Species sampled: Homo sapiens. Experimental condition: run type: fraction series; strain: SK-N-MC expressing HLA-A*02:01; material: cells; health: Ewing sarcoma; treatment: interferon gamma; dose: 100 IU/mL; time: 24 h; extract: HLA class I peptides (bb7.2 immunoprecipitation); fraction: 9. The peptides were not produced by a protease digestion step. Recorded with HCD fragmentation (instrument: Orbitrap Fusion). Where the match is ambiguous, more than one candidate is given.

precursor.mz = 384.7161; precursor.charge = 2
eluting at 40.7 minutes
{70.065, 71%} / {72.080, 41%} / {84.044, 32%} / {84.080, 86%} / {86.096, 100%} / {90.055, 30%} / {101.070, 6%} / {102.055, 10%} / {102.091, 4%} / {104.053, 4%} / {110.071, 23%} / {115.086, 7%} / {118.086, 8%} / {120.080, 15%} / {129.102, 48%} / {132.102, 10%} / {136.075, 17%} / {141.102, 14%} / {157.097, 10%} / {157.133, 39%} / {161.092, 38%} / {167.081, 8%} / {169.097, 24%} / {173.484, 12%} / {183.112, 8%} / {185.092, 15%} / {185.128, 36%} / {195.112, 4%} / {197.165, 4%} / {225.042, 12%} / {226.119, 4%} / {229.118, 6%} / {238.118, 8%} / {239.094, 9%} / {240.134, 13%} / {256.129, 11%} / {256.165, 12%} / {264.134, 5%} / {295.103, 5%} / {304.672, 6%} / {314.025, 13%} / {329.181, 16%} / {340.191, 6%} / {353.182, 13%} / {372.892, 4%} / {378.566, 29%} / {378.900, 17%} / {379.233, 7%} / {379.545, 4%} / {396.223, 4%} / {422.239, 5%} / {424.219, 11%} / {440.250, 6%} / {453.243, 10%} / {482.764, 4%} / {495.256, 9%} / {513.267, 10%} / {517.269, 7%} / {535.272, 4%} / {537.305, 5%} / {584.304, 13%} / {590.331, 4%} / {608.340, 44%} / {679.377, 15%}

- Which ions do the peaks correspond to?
  86.096: Imm-L/I | 70.065: Imm-P | 608.340: b7 | 157.133: a2 | 161.092: y2 | 185.128: b2 | 90.055: y1 | 169.097: int(AP) | 329.181: y4 | 185.092: int(PS) | 679.377: b8 | 141.102: int(AP-CO) | 240.134: int(PAA) | 353.182: int(APSP) | 584.304: y7 | 256.165: b3 | 256.129: int(APS) | 424.219: int(PSPAA) | 513.267: y6 | 157.097: int(PS-CO) | 495.256: y6-H2O | 238.118: int(APS-H2O) | 167.081: int(PS-H2O) | 440.250: b5 | 422.239: b5-H2O | 537.305: b6 | 590.331: b7-H2O

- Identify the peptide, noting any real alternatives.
  ALAPSPAAA
Chance of being right: 0.99

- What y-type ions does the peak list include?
  y1, y2, y4, y6 and y7.

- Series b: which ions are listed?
  b2, b3, b5, b6, b7 and b8.

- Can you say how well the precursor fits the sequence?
  The theoretical value, m/z 384.7162, yields a relative error of -0.1 ppm.

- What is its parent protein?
  Proline-rich nuclear receptor coactivator 1 (PNRC1, Q12796), residues 146 to 154.